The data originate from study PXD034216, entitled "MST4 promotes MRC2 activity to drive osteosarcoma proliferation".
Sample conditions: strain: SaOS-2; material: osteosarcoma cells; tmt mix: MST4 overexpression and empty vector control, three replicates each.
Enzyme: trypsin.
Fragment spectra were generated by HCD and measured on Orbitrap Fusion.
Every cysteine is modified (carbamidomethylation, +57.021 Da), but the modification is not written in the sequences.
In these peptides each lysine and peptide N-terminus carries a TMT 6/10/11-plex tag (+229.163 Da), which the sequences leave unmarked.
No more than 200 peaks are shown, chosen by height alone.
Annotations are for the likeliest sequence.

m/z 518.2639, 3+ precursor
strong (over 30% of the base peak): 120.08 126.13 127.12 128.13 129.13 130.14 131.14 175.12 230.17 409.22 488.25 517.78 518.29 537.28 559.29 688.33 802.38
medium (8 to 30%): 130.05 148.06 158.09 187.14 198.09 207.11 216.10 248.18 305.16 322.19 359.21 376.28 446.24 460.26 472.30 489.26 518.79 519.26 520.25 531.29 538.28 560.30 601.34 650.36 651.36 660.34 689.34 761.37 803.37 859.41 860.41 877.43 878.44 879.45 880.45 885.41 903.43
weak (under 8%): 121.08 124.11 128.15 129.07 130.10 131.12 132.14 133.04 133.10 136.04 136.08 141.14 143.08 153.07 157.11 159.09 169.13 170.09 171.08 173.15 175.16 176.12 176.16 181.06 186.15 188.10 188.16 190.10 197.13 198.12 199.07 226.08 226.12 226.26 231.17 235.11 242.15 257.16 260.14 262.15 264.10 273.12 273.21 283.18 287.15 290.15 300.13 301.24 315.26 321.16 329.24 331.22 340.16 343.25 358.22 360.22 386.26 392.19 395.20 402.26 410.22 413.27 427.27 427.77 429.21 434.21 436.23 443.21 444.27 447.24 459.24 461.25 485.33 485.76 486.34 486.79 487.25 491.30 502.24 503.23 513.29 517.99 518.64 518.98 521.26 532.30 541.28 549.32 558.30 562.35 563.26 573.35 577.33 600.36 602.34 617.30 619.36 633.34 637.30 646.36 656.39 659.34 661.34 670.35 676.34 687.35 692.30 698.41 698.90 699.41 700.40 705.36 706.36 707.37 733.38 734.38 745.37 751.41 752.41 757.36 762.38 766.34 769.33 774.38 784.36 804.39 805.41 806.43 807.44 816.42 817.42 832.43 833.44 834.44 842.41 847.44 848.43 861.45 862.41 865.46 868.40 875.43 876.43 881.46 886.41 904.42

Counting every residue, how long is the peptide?
Number of residues: 11.

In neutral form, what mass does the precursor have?
Computed: 1551.770 Da. Method: (m/z − 1.00728) × 3.

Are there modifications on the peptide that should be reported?
The answer is no.

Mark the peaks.
175.12: y1
322.19: y2
409.22: y3
537.28: y4
650.36: y5
751.41: y6
865.46: y7
359.21: b1
488.25: b2
559.29: b3
688.33: b4
802.38: b5
903.43: b6
157.11: y1-H2O
158.09: y1-NH3
305.16: y2-NH3
392.19: y3-NH3
519.26: y4-H2O
520.25: y4-NH3
260.14: y4-H2O^2
633.34: y5-NH3
847.44: y7-H2O
541.28: b3-H2O
784.36: b5-H2O
885.41: b6-H2O
331.22: a1
460.26: a2
531.29: a3
660.34: a4
774.38: a5
188.10: int. NT-CO
198.09: int. NT-H2O
207.11: int. SF-CO
216.10: int. NT
235.11: int. SF
242.15: int. LQ
120.08: imm(F)
230.17: tag ion
126.13: reporter ion
127.12: reporter ion
128.13: reporter ion
129.13: reporter ion
130.14: reporter ion
131.14: reporter ion
121.08: imm(F) iso1
132.14: reporter ion iso1
159.09: y1-NH3 iso1
176.12: y1 iso1
231.17: tag ion iso1
360.22: b1 iso1
410.22: y3 iso1
489.26: b2 iso1
521.26: y4-NH3 iso1
538.28: y4 iso1
560.30: b3 iso1
651.36: y5 iso1
661.34: a4 iso1
689.34: b4 iso1
752.41: y6 iso1
803.37: b5 iso1
886.41: b6-H2O iso1
904.42: b6 iso1

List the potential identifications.
EEAENTLQSFR (99%)

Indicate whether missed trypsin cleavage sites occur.
Missed sites: 0.

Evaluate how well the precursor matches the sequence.
m/z (calc) = 518.2650; error = -2.1 ppm.

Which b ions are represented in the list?
b1, b2, b3, b4, b5 and b6.